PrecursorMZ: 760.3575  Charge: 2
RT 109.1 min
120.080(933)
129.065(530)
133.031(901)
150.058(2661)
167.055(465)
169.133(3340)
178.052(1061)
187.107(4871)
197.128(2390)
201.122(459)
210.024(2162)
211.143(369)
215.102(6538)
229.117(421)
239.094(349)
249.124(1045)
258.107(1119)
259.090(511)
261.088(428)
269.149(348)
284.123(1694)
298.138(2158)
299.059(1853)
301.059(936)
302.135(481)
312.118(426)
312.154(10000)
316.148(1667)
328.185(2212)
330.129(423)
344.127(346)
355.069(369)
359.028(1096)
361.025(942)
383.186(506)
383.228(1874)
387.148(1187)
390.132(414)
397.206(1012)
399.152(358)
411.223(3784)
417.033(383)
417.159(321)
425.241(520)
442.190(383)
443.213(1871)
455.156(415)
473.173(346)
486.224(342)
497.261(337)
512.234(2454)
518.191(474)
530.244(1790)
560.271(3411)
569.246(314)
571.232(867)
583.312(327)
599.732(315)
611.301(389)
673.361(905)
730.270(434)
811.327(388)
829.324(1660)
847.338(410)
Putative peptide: GAEEMETVIPVDVM
Reliability: confident, 99%
Could also be: none close
Precursor mass error: +3.9 ppm; Matched intensity: 17%; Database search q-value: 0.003; Protein: Parkinson disease protein 7 (PARK7, Q99497); Protein positions: 13-26; Observed mass: 1518.700 Da; Peptide ends: one end was not made by the enzyme
What each peak is: 129.065: b2, 150.058: y1, 249.124: y2, 258.107: b3, 387.148: b4, 518.191: b5, 560.271: y5, 673.361: y6, 730.270: b7-H2O, 829.324: b8-H2O, 847.338: b8

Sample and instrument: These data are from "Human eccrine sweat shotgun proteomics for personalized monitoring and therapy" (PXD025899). The sample under study is from Homo sapiens. Digestion protease: trypsin. Fragment spectra were generated by HCD and measured on Q Exactive Plus.